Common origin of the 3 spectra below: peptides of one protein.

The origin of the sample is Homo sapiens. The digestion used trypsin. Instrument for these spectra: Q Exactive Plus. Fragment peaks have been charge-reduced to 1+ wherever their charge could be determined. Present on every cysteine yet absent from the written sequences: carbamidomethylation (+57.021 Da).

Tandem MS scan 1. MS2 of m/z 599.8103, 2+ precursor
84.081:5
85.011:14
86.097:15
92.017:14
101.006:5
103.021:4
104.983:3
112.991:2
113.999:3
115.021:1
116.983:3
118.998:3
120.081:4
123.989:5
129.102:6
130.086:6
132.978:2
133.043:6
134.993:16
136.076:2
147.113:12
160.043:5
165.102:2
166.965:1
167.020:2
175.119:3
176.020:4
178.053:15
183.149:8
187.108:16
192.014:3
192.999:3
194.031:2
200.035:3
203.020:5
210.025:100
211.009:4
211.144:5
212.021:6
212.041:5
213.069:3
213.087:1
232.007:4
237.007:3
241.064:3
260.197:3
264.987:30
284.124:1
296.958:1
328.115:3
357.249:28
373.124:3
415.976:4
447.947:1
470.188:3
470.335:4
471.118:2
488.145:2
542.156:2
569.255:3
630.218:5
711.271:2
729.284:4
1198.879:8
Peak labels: 147.113: y1, 260.197: y2, 357.249: y3, 470.335: y4, 488.145: b4, 630.218: b6, 729.284: b7, 129.102: y1-H2O, 130.086: y1-NH3, 711.271: b7-H2O, 133.043: a1, 84.081: imm. K-NH3, 86.097: imm. L/I
Best match: CPDDAAVIPIK, almost certain, 99%

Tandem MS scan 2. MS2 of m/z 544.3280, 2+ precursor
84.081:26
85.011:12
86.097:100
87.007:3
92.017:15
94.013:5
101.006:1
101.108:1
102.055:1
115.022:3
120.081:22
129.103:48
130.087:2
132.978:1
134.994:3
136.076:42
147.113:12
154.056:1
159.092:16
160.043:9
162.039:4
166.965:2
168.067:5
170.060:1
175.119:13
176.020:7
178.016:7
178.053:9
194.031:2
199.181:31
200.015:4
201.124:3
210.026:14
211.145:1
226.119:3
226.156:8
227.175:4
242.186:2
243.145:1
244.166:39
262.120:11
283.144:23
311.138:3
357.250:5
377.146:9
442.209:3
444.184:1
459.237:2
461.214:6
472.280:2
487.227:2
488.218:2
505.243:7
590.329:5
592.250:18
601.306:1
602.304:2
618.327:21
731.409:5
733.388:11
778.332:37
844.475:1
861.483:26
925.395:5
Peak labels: 147.113: y1, 244.166: y2, 357.250: y3, 472.280: y4, 733.388: y6, 861.483: y7, 227.175: b2, 731.409: b6, 129.103: y1-H2O, 130.087: y1-NH3, 226.156: b4-H2O(2+), 199.181: a2, 377.146: int NFD, 505.243: int KNFD, 84.081: imm. K-NH3, 86.097: imm. L/I, 101.108: imm. K, 120.081: imm. F
Best match: IIKNFDIPK, almost certain, 99%

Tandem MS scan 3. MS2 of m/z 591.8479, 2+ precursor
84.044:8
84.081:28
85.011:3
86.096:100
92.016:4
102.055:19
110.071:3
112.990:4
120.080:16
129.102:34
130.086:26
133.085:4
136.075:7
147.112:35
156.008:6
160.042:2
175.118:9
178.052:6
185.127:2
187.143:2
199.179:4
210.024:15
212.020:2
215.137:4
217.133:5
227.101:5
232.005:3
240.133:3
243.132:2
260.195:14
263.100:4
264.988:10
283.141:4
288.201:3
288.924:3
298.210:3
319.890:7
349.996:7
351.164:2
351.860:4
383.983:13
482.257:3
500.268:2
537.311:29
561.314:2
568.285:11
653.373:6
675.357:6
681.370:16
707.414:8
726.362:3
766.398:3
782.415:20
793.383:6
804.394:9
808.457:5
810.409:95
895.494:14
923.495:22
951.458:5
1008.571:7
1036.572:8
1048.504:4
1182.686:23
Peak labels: 147.112: y1, 260.195: y2, 568.285: b4, 681.370: b5, 810.409: b6, 923.495: b7, 1036.572: b8, 129.102: y1-H2O, 130.086: y1-NH3, 1008.571: y8-H2O, 793.383: b6-NH3, 653.373: a5, 782.415: a6, 895.494: a7, 1182.686: prec, 187.143: int TI-CO, 215.137: int TI, 243.132: int IE, 84.044: imm. E-H2O, 84.081: imm. K-NH3, 86.096: imm. L/I, 102.055: imm. E, 120.080: imm. F, 136.075: imm. Y
Best match: RFYTIEILK, almost certain, 99%

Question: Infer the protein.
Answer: Prolactin-inducible protein (PIP, P12273).

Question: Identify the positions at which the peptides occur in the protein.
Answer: IIKNFDIPK (36-44), CPDDAAVIPIK (123-133), RFYTIEILK (136-144).

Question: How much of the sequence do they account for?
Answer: 20%, that is 29 of 146 residues.